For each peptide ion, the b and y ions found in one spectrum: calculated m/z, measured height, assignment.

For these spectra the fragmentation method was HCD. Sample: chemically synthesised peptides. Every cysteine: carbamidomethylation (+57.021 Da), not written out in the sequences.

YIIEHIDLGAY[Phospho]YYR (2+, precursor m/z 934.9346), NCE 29
175.119=17[y(1)] 277.155=52[b(2)]
390.239=11[b(3)] 519.281=8[b(4)]
656.340=43[b(5)] 675.798=64[y(10)++]
740.319=12[y(11)++] 769.424=27[b(6)]
796.861=56[y(12)++] 872.334=57[y(6)]
884.451=27[b(7)] 985.418=46[y(7)]
1100.445=100[y(8)] 1213.529=59[y(9)]
1350.588=34[y(10)]

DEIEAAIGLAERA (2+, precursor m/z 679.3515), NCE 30
245.077=67[b(2)] 246.156=6[y(2)]
358.161=21[b(3)] 375.199=8[y(3)]
446.236=21[y(4)] 487.203=16[b(4)]
558.241=17[b(5)] 559.320=15[y(5)]
616.341=100[y(6)] 629.278=29[b(6)]
729.425=50[y(7)] 742.362=4[b(7)]
799.383=5[b(8)] 800.462=50[y(8)]
871.500=51[y(9)] 1000.542=50[y(10)]
1113.626=8[y(11)]

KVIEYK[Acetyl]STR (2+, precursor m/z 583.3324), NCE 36
175.119=8[y(1)] 228.171=8[b(2)]
276.167=2[y(2)] 341.255=4[b(3)]
363.199=6[y(3)] 533.304=9[y(4)]
696.367=35[y(5)] 825.410=46[y(6)]
938.494=100[y(7)] 1037.563=36[y(8)]

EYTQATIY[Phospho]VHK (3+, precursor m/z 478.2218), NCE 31
147.113=14[y(1)] 192.124=2[y(3)++]
284.172=26[y(2)] 293.113=4[b(2)]
313.639=7[y(4)++] 370.181=15[y(5)++]
383.240=17[y(3)] 420.704=17[y(6)++]
456.223=15[y(7)++] 520.252=1[y(8)++]
570.776=5[y(9)++] 593.257=7[b(5)]
626.270=100[y(4)] 694.304=4[b(6)]
739.354=47[y(5)] 840.402=34[y(6)]
911.439=32[y(7)]

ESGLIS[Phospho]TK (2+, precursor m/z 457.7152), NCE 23
147.113=7[y(1)] 217.082=11[b(2)]
248.160=11[y(2)] 274.103=4[b(3)]
321.167=8[y(5)++] 349.678=9[y(6)++]
387.187=4[b(4)] 393.194=7[y(7)++]
415.159=100[y(3)] 528.243=65[y(4)]
641.327=8[y(5)] 698.348=36[y(6)]
785.380=8[y(7)]

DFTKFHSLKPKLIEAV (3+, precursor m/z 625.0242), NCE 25
118.086=49[y(1)] 189.123=60[y(2)]
263.103=26[b(2)] 318.166=6[y(3)]
364.150=11[b(3)] 385.245=9[y(7)++]
388.690=9[b(6)++] 432.206=14[b(7)++]
449.292=6[y(8)++] 488.748=9[b(8)++]
552.795=63[b(9)++] 639.314=9[b(5)]
691.414=23[y(12)++] 721.911=17[b(12)++]
755.461=17[y(13)++] 769.482=60[y(7)]
776.373=17[b(6)] 778.453=66[b(13)++]
805.985=74[y(14)++] 842.975=91[b(14)++]
863.405=6[b(7)] 878.493=100[b(15)++]
879.519=23[y(15)++] 897.577=11[y(8)]
976.489=17[b(8)] 1104.584=9[b(9)]

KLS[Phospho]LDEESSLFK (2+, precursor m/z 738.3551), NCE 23
147.113=97[y(1)] 242.186=82[b(2)]
294.181=80[y(2)] 407.265=34[y(3)]
409.185=42[b(3)] 522.269=26[b(4)]
581.329=53[y(5)] 637.296=82[b(5)]
710.372=93[y(6)] 839.415=100[y(7)]
954.441=93[y(8)] 1067.526=76[y(9)]
1182.529=50[b(10)] 1234.524=76[y(10)]
1329.597=54[b(11)] 1347.608=46[y(11)]